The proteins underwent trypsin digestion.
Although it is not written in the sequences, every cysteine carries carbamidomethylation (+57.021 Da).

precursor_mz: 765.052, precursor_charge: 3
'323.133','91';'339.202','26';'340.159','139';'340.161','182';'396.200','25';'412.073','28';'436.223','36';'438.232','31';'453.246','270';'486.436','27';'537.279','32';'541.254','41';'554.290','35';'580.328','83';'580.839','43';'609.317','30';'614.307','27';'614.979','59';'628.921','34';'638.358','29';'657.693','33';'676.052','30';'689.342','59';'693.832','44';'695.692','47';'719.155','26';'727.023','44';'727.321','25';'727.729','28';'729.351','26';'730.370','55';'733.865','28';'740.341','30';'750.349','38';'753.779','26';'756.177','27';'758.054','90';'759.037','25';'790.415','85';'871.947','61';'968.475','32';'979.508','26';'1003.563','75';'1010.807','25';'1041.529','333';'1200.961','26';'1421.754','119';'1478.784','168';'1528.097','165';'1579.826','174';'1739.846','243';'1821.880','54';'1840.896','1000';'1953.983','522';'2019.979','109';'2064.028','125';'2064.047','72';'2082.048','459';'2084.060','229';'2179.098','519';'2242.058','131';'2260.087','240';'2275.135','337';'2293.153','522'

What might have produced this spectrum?
NPQITCTGFDRPNLYLEVR (0.99)

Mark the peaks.
323.133 is b3-17, 339.202 is int(PQI), 340.161 is b3, 436.223 is b4-17, 453.246 is b4, 554.290 is b5, 580.328 is y9^2+, 759.037 is prec-18^3+, 790.415 is y13^2+, 968.475 is y16-18^2+, 1003.563 is y8, 1041.529 is y17^2+, 1421.754 is y11, 1478.784 is y12, 1579.826 is y13, 1739.846 is y14, 1840.896 is y15, 1953.983 is y16, 2019.979 is b17, 2064.028 is y17-18, 2082.048 is y17, 2179.098 is y18, 2293.153 is prec